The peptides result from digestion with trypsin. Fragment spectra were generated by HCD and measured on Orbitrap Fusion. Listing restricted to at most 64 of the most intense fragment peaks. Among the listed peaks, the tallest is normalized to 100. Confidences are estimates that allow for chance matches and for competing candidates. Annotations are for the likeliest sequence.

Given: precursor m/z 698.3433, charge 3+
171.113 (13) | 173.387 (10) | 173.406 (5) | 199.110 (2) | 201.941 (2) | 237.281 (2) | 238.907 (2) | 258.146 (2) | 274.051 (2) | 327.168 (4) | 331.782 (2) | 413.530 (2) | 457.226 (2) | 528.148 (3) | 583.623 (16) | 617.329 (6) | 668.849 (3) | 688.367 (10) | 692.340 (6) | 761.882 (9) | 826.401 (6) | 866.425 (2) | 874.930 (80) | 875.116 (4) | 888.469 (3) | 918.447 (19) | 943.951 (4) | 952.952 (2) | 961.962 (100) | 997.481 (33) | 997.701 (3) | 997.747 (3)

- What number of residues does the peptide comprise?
  Residue count: 19.

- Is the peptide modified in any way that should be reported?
  No modifications to list.

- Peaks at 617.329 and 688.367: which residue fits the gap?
  The residue matching the gap of 71.038 is alanine (A), residue mass 71.037.

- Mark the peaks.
  y_5 (617.329); y_6 +A (688.367); y_11^2 (668.849); y_13^2 +GE (761.882); y_14^2 +E (826.401); y_15^2 +P (874.930); y_16^2 +S (918.447); y_17^2 +S (961.962); y_18^2 +A (997.481); b_2 +VA (171.113); b_3 +S (258.146); b_9^2 (457.226); y_15-NH3^2 (866.425); y_17-H2O^2 (952.952); b_4-H2O (327.168); parent-H2O^3 (692.340)

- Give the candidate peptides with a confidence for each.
  VASSPEGERYESIAAEIER (99%)

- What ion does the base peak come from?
  m/z 961.962, ion y_17^2, the last 17 residues (SSPEGERYESIAAEIER), charge 2+.

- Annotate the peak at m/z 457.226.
  Identity of m/z 457.226: b_9^2 - the first 9 residues (VASSPEGER), charge 2+.

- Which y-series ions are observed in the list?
  y5, y6, y11, y13, y14, y15, y16, y17 and y18.

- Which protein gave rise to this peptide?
  Phospho-2-dehydro-3-deoxyheptonate aldolase (aroH1, A0A0D8FY20), residues 190 to 208.